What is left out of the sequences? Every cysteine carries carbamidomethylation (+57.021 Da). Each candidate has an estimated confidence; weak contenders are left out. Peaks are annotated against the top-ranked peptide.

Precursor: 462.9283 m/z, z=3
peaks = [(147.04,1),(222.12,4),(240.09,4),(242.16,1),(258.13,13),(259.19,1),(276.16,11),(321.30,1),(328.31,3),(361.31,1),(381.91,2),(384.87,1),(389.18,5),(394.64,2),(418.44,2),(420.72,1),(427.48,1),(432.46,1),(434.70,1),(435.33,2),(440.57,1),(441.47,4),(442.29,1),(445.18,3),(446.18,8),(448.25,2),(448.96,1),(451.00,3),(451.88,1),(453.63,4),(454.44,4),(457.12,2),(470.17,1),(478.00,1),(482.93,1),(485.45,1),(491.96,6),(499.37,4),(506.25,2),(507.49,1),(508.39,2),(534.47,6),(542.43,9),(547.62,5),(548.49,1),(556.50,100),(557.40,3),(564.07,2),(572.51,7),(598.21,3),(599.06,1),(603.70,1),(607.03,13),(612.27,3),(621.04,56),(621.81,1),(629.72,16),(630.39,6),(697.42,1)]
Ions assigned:
  276.16 y2 +EK
  572.51 y9²⁺
  499.37 b4
  441.47 b7²⁺ +RLI
  491.96 b8²⁺ +T
  556.50 b9²⁺ +E
  621.04 b10²⁺ +E
  258.13 y2-H2O
Peptide call: NEVRRLITEEK
Reliability: 99%
Alternatives: none in contention
Modified residues: none
Monoisotopic mass: 1385.7627 Da
Precursor error: +0.3 ppm
Matched intensity: 57%
Bond coverage: 6 of 10
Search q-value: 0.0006
Source protein: Polyribonucleotide nucleotidyltransferase (pnp, P50849)
Organism: Bacillus subtilis
Order not shown by the fragments: N1-E2, V3-R4, R5-I7

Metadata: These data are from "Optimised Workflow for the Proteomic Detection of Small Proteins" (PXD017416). Sample origin: Bacillus subtilis subsp. subtilis str. 168. Experimental condition: strain: 168 trp+; material: cells; extract: Lys-C digest; method: LTQ Orbitrap Elite, CID. The method of fragmentation was CID. The fragment scans are low resolution (about ±0.5 m/z).